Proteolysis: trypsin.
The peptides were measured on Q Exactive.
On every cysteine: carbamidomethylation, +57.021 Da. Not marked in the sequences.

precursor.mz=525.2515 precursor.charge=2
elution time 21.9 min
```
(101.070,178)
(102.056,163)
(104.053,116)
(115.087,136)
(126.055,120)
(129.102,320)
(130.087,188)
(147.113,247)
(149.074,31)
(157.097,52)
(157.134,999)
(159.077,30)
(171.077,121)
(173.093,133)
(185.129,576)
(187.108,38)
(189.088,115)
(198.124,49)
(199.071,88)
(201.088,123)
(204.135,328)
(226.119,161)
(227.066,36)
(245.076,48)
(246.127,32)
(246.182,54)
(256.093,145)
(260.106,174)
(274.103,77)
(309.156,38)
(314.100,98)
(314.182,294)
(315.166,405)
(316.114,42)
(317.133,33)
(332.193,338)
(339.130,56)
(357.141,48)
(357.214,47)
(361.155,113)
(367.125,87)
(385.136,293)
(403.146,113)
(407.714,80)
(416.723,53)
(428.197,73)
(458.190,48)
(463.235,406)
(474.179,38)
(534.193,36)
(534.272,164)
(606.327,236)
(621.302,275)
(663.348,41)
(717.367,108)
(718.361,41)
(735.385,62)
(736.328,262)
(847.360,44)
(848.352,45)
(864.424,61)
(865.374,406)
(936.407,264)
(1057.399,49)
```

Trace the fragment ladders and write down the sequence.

With a charge of 2+, the precursor at m/z 525.2515 amounts to 1048.488 Da as a neutral molecule.

We read the y series from the C-terminus, starting from water plus a proton (19.018):
y1 147.113: +128.095 = K
y2 204.135: +57.022 = G
y3 332.193: +128.058 = Q
y4 463.235: +131.042 = M
y5 534.272: +71.037 = A
y6 621.302: +87.030 = S
y7 736.328: +115.026 = D
y8 865.374: +129.046 = E
y9 936.407: +71.033 = A
Last y ion to whole peptide (MH+): 113.09 = L/I

Record: peptide LAEDSAMQGK, matched; mass 1048.486 Da, calculated. The ladders do not distinguish L from I.

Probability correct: 0.99
Peaks accounted for: 101.070 (immonium Q), 102.056 (immonium E), 104.053 (immonium M), 129.102 (y1-H2O), 130.087 (y1-NH3), 147.113 (y1), 157.134 (a2), 159.077 (int. SA), 173.093 (int. AE-CO), 185.129 (b2), 187.108 (y2-NH3), 201.088 (int. AE), 204.135 (y2), 227.066 (int. ED-H2O), 245.076 (int. ED), 256.093 (int. DSA-H2O), 260.106 (int. MQ), 274.103 (int. DSA), 314.182 (y3-H2O), 315.166 (y3-NH3), 316.114 (int. AED), 332.193 (y3), 403.146 (int. AEDS), 463.235 (y4), 534.272 (y5), 621.302 (y6), 736.328 (y7), 847.360 (y8-H2O), 848.352 (y8-NH3), 865.374 (y8), 936.407 (y9)